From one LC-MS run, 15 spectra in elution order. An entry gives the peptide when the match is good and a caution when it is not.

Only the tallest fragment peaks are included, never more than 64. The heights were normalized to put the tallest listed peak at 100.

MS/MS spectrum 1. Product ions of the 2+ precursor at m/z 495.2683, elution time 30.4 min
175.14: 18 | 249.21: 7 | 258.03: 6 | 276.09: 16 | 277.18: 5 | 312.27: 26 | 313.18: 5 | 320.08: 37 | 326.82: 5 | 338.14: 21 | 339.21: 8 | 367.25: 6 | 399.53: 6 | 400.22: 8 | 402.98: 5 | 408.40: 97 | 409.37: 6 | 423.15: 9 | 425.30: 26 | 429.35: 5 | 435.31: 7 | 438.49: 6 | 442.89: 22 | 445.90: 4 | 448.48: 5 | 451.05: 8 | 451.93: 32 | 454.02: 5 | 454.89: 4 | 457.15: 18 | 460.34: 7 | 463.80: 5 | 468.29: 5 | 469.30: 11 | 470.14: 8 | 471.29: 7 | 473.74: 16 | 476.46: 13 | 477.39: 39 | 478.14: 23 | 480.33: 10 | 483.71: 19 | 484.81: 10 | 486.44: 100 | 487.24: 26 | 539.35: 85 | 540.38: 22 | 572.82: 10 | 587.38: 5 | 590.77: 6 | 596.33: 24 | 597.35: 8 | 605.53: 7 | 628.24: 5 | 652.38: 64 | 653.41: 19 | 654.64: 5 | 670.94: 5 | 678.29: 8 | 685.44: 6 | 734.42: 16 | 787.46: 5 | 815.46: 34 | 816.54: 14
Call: SSYINLHR
Probability correct: 99%
Assignments: 175.14 (b2 or y1) | 312.27 (y2) | 320.08 (b3-H2O) | 326.82 (y5^2+) | 338.14 (b3) | 408.40 (y6^2+ or b7^2+) | 425.30 (y3) | 451.93 (y7^2+) | 486.44 (precursor-H2O^2+) | 539.35 (y4) | 540.38 (y4 iso1) | 652.38 (y5) | 653.41 (y5 iso1) | 678.29 (b6) | 787.46 (a7) | 815.46 (y6) | 816.54 (y6 iso1)

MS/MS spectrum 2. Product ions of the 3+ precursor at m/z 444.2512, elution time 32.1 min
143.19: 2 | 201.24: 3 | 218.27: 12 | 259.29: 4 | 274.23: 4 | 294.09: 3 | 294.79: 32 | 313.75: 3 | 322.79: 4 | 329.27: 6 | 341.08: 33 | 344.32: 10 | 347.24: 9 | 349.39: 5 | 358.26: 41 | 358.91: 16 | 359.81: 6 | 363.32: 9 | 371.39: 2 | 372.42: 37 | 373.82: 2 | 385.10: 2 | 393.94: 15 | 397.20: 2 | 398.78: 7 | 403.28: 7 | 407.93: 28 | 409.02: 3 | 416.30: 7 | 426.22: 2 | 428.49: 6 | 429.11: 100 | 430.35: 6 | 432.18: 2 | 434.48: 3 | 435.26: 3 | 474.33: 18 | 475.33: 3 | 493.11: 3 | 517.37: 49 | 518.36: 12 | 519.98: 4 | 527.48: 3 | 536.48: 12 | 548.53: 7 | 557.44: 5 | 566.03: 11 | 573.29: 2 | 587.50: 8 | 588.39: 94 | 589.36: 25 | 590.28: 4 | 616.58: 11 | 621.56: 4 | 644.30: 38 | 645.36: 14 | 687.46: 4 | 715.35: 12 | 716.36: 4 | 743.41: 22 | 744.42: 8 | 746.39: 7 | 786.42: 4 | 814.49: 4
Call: VTKEDAVAAVEAK
Probability correct: 99%
Assignments: 218.27 (y2) | 294.79 (y6^2+) | 322.79 (b6^2+) | 344.32 (y7^2+) | 347.24 (y3) | 363.32 (b7-H2O^2+) | 372.42 (b7^2+) | 407.93 (b8^2+) | 517.37 (y5) | 518.36 (y5 iso1) | 566.03 (y11^2+) | 573.29 (b5) | 588.39 (y6) | 589.36 (y6 iso1) | 616.58 (y12^2+) | 644.30 (b6) | 645.36 (b6 iso1) | 687.46 (y7) | 743.41 (b7) | 744.42 (b7 iso1) | 814.49 (b8)

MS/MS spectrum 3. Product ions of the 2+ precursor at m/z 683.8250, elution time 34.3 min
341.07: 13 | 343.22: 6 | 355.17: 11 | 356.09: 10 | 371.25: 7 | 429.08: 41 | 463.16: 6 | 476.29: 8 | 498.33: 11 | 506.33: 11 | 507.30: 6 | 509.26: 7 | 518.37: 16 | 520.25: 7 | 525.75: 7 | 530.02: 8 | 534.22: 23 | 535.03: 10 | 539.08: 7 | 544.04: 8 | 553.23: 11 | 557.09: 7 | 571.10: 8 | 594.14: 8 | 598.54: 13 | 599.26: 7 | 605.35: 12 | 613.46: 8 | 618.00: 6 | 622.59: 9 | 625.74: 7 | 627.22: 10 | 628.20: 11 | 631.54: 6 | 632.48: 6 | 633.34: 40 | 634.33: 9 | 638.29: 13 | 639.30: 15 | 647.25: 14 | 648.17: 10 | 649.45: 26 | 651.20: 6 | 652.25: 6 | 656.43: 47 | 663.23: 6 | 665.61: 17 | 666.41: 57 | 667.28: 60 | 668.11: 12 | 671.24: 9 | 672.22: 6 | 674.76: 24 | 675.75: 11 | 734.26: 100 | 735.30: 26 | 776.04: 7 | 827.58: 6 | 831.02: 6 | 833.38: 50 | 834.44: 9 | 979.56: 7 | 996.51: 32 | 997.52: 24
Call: LGAEYVSENNDR
Probability correct: 99%
Assignments: 343.22 (a4) | 371.25 (b4) | 506.33 (a5) | 518.37 (y4) | 534.22 (b5) | 535.03 (b5 iso1) | 605.35 (a6) | 627.22 (y11^2+) | 633.34 (b6) | 634.33 (b6 iso1) | 647.25 (y5) | 674.76 (precursor-H2O^2+) | 734.26 (y6) | 735.30 (y6 iso1) | 833.38 (y7) | 834.44 (y7 iso1) | 996.51 (y8) | 997.52 (y8 iso1)

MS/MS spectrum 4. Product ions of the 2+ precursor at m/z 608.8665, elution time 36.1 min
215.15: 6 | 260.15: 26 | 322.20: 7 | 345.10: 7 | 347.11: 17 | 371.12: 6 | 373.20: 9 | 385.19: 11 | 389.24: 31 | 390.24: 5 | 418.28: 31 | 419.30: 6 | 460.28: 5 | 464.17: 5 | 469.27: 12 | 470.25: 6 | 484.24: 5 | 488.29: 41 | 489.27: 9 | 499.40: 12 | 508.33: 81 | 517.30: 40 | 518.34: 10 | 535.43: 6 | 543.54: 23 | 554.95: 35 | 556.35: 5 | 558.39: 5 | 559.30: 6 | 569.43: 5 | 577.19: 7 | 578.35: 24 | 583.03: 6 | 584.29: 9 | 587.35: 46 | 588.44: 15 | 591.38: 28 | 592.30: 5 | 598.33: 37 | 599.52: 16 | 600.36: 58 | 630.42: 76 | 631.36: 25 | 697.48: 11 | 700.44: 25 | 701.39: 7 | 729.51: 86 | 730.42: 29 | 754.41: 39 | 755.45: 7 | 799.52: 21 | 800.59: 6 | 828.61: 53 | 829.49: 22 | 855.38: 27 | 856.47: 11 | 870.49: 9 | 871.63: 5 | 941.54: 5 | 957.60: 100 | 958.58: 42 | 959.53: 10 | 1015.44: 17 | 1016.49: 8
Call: MKEVVIVAATR
Probability correct: 99%
Assignments: 260.15 (b2) | 347.11 (y3) | 371.12 (b3-H2O) | 389.24 (b3) | 390.24 (b3 iso1) | 418.28 (y4) | 419.30 (y4 iso1) | 460.28 (a4) | 488.29 (b4) | 489.27 (b4 iso1) | 499.40 (y5-H2O) | 517.30 (y5) | 518.34 (y5 iso1) | 543.54 (y10^2+) | 559.30 (a5) | 569.43 (b5-H2O) | 587.35 (b5) | 588.44 (b5 iso1) | 630.42 (y6) | 631.36 (y6 iso1) | 700.44 (b6) | 701.39 (b6 iso1) | 729.51 (y7) | 730.42 (y7 iso1) | 799.52 (b7) | 800.59 (b7 iso1) | 828.61 (y8) | 829.49 (y8 iso1) | 870.49 (b8) | 871.63 (b8 iso1) | 941.54 (b9) | 957.60 (y9) | 958.58 (y9 iso1)

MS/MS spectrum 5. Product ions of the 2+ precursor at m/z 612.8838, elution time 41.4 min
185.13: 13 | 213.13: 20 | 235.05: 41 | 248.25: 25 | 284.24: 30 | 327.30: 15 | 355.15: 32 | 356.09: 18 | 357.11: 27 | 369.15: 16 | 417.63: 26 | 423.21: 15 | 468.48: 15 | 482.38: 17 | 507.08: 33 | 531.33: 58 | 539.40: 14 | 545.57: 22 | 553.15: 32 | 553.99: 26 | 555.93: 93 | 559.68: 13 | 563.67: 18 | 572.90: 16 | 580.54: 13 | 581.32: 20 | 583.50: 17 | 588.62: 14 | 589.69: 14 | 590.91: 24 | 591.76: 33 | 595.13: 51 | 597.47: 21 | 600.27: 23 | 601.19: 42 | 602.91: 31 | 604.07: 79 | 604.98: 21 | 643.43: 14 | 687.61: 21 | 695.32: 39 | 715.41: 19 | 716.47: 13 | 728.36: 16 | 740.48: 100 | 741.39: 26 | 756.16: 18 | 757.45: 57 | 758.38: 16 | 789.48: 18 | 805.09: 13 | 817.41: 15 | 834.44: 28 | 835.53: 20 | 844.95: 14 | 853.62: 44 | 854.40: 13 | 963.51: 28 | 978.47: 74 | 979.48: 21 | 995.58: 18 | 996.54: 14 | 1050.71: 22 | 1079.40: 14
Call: VLAALPERISR
Probability correct: 99%
Assignments: 185.13 (a2) | 213.13 (b2) | 284.24 (b3) | 327.30 (a4) | 355.15 (b4) | 507.08 (y9^2+) | 531.33 (y4) | 604.07 (precursor-H2O^2+) | 757.45 (y6) | 758.38 (y6 iso1) | 963.51 (b9) | 995.58 (y9-NH3) | 996.54 (y9-NH3 iso1) | 1050.71 (b10)

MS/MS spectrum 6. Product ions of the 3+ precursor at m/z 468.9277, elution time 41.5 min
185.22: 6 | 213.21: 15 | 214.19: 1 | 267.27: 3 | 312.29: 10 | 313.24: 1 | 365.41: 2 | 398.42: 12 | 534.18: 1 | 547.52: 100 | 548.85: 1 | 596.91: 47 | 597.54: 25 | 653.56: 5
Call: VLVPFDGSESAKR
Probability correct: 90%
Assignments: 185.22 (a2) | 213.21 (b2) | 312.29 (b3) | 398.42 (y11^3+) | 547.52 (y10^2+) | 596.91 (y11^2+) | 653.56 (y12^2+)

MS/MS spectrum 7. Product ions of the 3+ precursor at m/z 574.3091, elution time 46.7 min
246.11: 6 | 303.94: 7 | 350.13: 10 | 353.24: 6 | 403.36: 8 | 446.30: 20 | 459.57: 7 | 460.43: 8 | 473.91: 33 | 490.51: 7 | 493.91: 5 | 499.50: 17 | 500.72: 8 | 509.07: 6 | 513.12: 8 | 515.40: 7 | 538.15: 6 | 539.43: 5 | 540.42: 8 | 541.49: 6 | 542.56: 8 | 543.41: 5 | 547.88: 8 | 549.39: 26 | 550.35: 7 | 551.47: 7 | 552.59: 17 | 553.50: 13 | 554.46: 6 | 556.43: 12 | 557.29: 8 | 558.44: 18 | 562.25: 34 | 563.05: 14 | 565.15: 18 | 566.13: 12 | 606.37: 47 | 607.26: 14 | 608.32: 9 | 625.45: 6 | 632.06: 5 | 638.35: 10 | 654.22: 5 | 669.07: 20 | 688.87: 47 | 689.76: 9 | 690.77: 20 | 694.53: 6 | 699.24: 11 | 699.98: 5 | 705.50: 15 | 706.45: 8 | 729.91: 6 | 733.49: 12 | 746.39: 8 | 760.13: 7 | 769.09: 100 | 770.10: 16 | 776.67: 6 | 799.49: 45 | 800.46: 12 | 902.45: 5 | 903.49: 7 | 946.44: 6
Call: AIAESIKDSTVC[Carbamidomethyl]SLAR
Probability correct: 99%
Assignments: 246.11 (y2) | 446.30 (y4) | 509.07 (b10^2+) | 513.12 (y14^3+) | 549.39 (b11-H2O^2+) | 558.44 (b11^2+) | 606.37 (y5) | 607.26 (y5 iso1) | 625.45 (y11^2+) | 638.35 (b12^2+) | 669.07 (y12^2+) | 705.50 (y6) | 706.45 (y6 iso1) | 733.49 (y13^2+) | 769.09 (y14^2+)

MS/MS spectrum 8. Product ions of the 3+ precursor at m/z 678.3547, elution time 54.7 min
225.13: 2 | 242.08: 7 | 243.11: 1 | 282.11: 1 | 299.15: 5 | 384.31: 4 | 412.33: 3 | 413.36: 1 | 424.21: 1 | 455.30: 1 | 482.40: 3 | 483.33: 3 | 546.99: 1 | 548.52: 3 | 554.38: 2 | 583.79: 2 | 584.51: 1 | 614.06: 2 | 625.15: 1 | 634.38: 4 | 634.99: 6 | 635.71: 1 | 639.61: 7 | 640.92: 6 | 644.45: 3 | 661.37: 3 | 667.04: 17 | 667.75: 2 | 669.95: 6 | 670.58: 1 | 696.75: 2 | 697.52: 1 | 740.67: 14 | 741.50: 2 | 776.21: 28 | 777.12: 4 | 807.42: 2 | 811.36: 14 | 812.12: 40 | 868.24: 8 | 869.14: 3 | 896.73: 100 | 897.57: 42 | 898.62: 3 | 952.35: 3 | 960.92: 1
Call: LQGLAASDWQRPTAFSER
Probability correct: 99%
Assignments: 242.08 (b2) | 299.15 (b3) | 412.33 (b4) | 482.40 (y8^2+) | 639.61 (y10^2+) | 696.75 (y11^2+) | 740.67 (y12^2+) | 776.21 (y13^2+) | 811.36 (y14^2+) | 868.24 (y15^2+) | 896.73 (y16^2+)

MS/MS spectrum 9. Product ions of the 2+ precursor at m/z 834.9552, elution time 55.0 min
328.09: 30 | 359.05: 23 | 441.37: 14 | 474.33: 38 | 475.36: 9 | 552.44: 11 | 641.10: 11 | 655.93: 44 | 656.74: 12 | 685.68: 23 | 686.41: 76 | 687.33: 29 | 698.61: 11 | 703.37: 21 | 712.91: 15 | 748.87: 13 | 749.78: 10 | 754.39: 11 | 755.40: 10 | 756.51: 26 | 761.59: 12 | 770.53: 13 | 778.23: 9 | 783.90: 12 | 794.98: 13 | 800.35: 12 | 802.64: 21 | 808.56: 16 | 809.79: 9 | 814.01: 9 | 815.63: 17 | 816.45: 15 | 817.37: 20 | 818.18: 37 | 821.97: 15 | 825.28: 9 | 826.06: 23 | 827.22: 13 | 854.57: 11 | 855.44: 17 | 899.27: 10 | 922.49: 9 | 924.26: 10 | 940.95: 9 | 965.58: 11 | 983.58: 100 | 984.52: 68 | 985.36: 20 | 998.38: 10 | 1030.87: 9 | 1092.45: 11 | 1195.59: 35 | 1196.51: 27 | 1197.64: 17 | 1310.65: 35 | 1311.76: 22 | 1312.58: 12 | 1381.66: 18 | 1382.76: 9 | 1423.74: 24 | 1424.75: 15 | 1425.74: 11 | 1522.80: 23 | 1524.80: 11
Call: IGEALRDVEPDDLVK
Probability correct: 99%
Assignments: 474.33 (y4) | 475.36 (y4 iso1) | 655.93 (b12^2+) | 685.68 (y12^2+) | 686.41 (y6) | 687.33 (y6 iso1) | 826.06 (precursor-H2O^2+) | 854.57 (b8) | 965.58 (b9-H2O) | 983.58 (b9) | 984.52 (b9 iso1) | 1195.59 (b11) | 1196.51 (b11 iso1) | 1310.65 (b12) | 1311.76 (b12 iso1) | 1423.74 (b13) | 1424.75 (b13 iso1) | 1522.80 (b14)

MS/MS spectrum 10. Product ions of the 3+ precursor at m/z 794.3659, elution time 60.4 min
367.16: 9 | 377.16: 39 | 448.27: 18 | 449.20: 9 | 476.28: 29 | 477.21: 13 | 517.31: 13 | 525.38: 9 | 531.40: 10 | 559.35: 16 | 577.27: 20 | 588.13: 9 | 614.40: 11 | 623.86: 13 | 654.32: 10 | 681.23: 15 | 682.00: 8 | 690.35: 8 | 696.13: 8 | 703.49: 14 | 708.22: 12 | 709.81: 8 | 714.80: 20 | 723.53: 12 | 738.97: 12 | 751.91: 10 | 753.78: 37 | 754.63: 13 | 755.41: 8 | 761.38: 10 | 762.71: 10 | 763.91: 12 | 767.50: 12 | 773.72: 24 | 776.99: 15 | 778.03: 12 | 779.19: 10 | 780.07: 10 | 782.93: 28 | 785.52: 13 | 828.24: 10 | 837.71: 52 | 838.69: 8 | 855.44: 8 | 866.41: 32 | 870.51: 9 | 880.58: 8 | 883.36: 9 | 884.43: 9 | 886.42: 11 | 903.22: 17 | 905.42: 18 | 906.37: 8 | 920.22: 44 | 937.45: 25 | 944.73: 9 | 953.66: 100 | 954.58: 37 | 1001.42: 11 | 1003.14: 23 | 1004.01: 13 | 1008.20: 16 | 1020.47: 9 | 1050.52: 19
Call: [Gln->pyro-Glu]-QQHVTMPARDVDDDFFEYGK
Probability correct: 90%
Assignments: 367.16 (y3) | 377.16 (b3) | 476.28 (b4) | 577.27 (b5) | 623.86 (b11^2+) | 681.23 (b12^2+) | 690.35 (b6-H2O) | 708.22 (b6) | 738.97 (b13^2+) | 753.78 (y12^2+) | 837.71 (y14^2+) | 903.22 (y15^2+) | 905.42 (y7) | 906.37 (y7 iso1) | 953.66 (y16^2+) | 1003.14 (y17^2+) | 1008.20 (b17^2+) | 1020.47 (y8)

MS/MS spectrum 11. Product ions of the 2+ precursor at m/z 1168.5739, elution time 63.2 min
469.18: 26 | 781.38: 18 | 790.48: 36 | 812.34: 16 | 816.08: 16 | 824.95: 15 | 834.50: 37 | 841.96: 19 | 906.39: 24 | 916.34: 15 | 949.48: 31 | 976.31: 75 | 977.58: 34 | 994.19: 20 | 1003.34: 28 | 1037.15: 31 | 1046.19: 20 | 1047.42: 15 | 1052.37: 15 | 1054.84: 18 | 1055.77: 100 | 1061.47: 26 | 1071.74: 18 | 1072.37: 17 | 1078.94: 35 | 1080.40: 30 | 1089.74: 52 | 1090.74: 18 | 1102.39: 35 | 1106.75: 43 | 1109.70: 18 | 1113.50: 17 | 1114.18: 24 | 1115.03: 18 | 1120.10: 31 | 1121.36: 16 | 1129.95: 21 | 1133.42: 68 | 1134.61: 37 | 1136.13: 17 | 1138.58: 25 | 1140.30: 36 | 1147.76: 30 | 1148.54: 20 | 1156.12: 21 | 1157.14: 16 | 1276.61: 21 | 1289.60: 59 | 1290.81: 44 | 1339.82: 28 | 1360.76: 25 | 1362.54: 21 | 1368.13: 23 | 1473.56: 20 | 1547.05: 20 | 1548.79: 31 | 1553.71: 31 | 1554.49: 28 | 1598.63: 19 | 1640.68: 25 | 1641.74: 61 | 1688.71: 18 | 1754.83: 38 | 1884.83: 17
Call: VKPEELSTYEALADENWEGR
Probability correct: 90%
Assignments: 790.48 (y6) | 976.31 (y8) | 1046.19 (y18-H2O^2+) | 1089.74 (y9) | 1090.74 (y9 iso1) | 1289.60 (y11) | 1360.76 (b12) | 1553.71 (y13) | 1640.68 (y14)

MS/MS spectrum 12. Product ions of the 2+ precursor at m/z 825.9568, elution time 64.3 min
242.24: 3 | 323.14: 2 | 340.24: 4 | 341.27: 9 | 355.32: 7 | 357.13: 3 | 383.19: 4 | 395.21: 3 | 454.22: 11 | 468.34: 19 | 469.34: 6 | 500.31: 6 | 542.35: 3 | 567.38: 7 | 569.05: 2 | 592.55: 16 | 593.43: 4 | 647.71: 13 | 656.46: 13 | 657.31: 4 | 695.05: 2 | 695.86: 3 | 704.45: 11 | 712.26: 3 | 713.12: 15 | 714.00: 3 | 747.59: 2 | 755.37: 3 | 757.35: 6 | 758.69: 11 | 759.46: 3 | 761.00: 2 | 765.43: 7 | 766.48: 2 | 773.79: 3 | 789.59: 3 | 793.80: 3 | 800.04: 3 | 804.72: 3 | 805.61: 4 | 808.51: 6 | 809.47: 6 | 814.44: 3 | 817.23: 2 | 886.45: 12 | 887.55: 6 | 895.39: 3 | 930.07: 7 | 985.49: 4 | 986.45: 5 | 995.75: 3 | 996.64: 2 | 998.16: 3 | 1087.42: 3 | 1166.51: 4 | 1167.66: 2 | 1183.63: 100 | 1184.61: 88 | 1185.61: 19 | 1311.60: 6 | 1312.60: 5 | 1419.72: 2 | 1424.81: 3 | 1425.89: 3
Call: LILQPTVETNFYGR
Probability correct: 99%
Assignments: 340.24 (b3) | 395.21 (y3) | 468.34 (b4) | 469.34 (b4 iso1) | 542.35 (y4) | 592.55 (y10^2+) | 656.46 (y5 or y11^2+) | 713.12 (y12^2+) | 747.59 (b7-H2O) | 757.35 (y6) | 765.43 (b7) | 766.48 (b7 iso1) | 886.45 (y7) | 887.55 (y7 iso1) | 985.49 (y8) | 1166.51 (y10-NH3) | 1167.66 (y10-NH3 iso1) | 1183.63 (y10) | 1184.61 (y10 iso1) | 1311.60 (y11) | 1312.60 (y11 iso1) | 1419.72 (b12) | 1424.81 (y12) | 1425.89 (y12 iso1)

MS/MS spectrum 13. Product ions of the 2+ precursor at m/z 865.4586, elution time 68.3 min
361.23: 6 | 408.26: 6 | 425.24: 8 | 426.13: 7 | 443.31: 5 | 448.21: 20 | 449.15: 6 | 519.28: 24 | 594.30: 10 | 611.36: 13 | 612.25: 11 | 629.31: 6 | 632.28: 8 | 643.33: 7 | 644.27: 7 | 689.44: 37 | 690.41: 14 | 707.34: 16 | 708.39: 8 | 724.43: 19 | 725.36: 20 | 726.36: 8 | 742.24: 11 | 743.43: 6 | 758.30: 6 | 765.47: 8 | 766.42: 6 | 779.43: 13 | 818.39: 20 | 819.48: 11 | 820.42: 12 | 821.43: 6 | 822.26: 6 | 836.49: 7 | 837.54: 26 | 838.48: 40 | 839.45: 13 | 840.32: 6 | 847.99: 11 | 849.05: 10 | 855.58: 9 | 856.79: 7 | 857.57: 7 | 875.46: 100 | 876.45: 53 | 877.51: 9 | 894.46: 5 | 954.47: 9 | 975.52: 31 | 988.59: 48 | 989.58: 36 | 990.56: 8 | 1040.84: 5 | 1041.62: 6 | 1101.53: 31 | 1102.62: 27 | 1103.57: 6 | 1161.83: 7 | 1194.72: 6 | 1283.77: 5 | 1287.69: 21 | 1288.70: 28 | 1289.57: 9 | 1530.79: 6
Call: TVGNAWLIGEGLASGER
Probability correct: 99%
Assignments: 361.23 (y3) | 425.24 (b5-H2O) | 443.31 (b5) | 448.21 (y4) | 449.15 (y4 iso1) | 519.28 (y5) | 611.36 (b6-H2O) | 629.31 (b6) | 632.28 (y6) | 689.44 (y7) | 690.41 (y7 iso1) | 724.43 (b7-H2O) | 725.36 (b7-NH3) | 726.36 (b7-NH3 iso1) | 765.47 (y15^2+) | 818.39 (y8) | 819.48 (y8 iso1) | 837.54 (b8-H2O) | 838.48 (b8-NH3) | 839.45 (b8-NH3 iso1) | 855.58 (b8) | 875.46 (y9) | 876.45 (y9 iso1) | 894.46 (b9-H2O) | 988.59 (y10) | 989.58 (y10 iso1) | 1041.62 (b10) | 1101.53 (y11) | 1102.62 (y11 iso1) | 1194.72 (b12-NH3) | 1287.69 (y12)

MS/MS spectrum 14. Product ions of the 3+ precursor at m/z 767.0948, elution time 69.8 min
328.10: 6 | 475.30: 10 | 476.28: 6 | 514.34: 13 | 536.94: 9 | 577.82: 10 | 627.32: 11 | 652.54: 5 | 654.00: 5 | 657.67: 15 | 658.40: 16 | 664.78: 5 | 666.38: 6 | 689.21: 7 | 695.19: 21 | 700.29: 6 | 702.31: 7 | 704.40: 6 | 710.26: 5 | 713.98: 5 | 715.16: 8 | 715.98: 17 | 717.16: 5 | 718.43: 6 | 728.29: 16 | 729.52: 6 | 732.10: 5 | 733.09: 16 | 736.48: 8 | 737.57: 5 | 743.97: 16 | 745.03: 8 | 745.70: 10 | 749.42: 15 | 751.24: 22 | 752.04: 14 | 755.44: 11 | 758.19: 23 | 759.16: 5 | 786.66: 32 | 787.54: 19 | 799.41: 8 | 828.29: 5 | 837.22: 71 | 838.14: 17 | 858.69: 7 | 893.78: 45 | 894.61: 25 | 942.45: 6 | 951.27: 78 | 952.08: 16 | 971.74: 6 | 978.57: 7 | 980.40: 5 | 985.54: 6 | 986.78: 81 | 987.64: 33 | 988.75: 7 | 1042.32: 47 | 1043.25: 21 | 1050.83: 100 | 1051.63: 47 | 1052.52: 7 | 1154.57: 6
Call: AKQADLTAADLEAAVRTIAGSAR
Probability correct: 90%
Assignments: 328.10 (b3) | 514.34 (b5) | 536.94 (y11^2+) | 627.32 (b6) | 728.29 (b7) | 751.24 (y15^2+) | 786.66 (y16^2+) | 799.41 (b8) | 837.22 (y17^2+) | 893.78 (y18^2+) | 951.27 (y19^2+) | 985.54 (b10) | 986.78 (y20^2+) | 1050.83 (y21^2+)

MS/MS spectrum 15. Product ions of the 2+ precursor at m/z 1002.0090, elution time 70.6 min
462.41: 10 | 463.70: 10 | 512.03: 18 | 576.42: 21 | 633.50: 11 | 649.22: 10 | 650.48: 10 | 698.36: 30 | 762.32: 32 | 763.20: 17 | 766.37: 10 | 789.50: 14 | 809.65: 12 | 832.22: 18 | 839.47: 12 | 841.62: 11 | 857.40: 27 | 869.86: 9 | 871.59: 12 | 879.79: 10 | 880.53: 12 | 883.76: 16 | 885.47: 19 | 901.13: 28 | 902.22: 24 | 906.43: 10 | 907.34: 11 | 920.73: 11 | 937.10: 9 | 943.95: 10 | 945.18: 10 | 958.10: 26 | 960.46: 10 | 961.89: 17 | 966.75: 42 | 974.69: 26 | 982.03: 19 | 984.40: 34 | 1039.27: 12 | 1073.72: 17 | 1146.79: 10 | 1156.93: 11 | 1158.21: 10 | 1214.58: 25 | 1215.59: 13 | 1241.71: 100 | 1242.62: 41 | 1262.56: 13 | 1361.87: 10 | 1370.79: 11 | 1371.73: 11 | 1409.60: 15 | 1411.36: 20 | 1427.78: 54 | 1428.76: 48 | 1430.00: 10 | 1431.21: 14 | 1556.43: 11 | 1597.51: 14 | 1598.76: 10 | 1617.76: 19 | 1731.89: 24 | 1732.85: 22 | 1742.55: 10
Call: MLM[Oxidation]AIGEPELLDTSVDPR
Probability correct: 45%
Also possible: M[Oxidation]LMAIGEPELLDTSVDPR, 45%
Assignments for the first candidate: 576.42 (b5) | 633.50 (b6) | 762.32 (b7) | 763.20 (b7 iso1) | 789.50 (y7) | 885.47 (y8-NH3) | 1214.58 (b11) | 1215.59 (b11 iso1) | 1241.71 (y11) | 1242.62 (y11 iso1) | 1370.79 (y12) | 1371.73 (y12 iso1) | 1427.78 (y13) | 1428.76 (y13 iso1) | 1598.76 (b15-H2O) | 1731.89 (b16) | 1732.85 (b16 iso1)

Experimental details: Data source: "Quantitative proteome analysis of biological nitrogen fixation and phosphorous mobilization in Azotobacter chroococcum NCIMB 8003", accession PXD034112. Recorded for this sample: organism: Azotobacter chroococcum; strain: NCIMB 8003; material: cells. Peptides were produced with trypsin as the protease. Instrument used: Orbitrap Fusion. Fragmentation used: CID. Low-resolution MS/MS; allow 0.5 m/z on fragment masses.